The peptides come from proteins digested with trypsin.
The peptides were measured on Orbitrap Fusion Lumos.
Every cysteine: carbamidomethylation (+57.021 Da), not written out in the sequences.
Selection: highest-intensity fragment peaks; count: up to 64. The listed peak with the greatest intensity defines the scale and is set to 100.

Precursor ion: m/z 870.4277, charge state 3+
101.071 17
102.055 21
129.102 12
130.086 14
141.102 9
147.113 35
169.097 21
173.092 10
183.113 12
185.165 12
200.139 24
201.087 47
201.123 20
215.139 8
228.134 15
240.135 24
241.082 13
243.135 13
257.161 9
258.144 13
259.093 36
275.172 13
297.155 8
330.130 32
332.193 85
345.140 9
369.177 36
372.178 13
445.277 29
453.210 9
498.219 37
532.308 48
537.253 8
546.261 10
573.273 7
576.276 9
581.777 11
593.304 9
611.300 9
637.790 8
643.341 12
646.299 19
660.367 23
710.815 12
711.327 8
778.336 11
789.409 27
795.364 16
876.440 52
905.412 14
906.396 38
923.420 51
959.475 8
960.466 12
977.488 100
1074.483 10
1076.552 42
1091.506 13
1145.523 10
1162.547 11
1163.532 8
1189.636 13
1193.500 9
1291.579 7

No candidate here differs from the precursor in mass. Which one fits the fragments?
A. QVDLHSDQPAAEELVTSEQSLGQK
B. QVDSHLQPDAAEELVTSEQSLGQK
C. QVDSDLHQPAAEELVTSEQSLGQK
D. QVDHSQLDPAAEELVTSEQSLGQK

Best fit: A
Series b and y, matched ions: 23 for A, 19 for B, 21 for C and 20 for D.

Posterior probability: 0.99
Annotated peaks:
y1	147.113
y2	275.172
y3	332.193
y4	445.277
y5	532.308
y6	660.367
y7	789.409
y8	876.440
y9	977.488
y10	1076.552
y11	1189.636
b2	228.134
b5	593.304
b5(2+)	297.155
b7	795.364
b8	923.420
b10	1091.506
b10(2+)	546.261
b11	1162.547
b11(2+)	581.777
b12	1291.579
b12(2+)	646.299
b13(2+)	710.815
y1-H2O	129.102
y1-NH3	130.086
y2-H2O	257.161
y2-NH3	258.144
y6-NH3	643.341
y9-H2O	959.475
y9-NH3	960.466
b5-NH3	576.276
b7-NH3	778.336
b8-H2O	905.412
b8-NH3	906.396
b8-H2O(2+)	453.210
b10-NH3	1074.483
b10-H2O(2+)	537.253
b11-NH3	1145.523
b12-NH3(2+)	637.790
a1	101.071
a2	200.139
int. PA-CO	141.102
int. PA	169.097
int. AE-CO	173.092
int. VT-H2O	183.113
int. AE	201.087
int. VT	201.123
int. EL-CO	215.139
int. PAA	240.135
int. EE-H2O	241.082
int. EL	243.135
int. EE	259.093
int. AEE	330.130
int. SEQ	345.140
int. PAAE	369.177
int. EEL	372.178
int. PAAEE	498.219
int. PAAEEL	611.300
imm. E	102.055